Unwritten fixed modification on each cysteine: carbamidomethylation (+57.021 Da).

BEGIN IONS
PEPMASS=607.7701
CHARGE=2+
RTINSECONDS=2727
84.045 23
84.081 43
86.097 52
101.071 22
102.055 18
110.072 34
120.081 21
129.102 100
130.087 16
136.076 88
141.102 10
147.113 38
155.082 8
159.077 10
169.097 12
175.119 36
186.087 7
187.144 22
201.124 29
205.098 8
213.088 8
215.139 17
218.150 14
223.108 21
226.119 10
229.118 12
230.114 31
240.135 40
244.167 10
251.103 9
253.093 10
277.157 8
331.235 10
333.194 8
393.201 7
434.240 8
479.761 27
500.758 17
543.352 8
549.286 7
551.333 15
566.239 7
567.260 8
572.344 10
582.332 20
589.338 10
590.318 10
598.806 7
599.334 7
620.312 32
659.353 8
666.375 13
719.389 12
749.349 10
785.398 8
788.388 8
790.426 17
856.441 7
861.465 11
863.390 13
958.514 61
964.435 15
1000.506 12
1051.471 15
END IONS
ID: YSTNEGETWK
Confidence in the match: very high, 99%
Competing matches: none close
PTMs: none; Chemical formula: C53H75N13O20; Precursor mass error: +0.4 ppm; Share of listed intensity explained: 35%; Cleavages seen: 7 of 9; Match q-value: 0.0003; Species: Homo sapiens; Order not shown by the fragments: E5-E7
Ions assigned: 84.045 imm(E-18); 84.081 imm(K-17); 102.055 imm(E); 129.102 y1-18; 130.087 y1-17; 136.076 imm(Y); 147.113 y1; 223.108 a2; 251.103 b2; 333.194 y2; 434.240 y3; 749.349 y6; 863.390 y7; 964.435 y8; 1051.471 y9

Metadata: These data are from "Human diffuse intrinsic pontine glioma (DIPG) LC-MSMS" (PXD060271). The sample comes from Homo sapiens. Proteolysis was carried out with trypsin. Data were collected with HCD fragmentation on Q Exactive HF.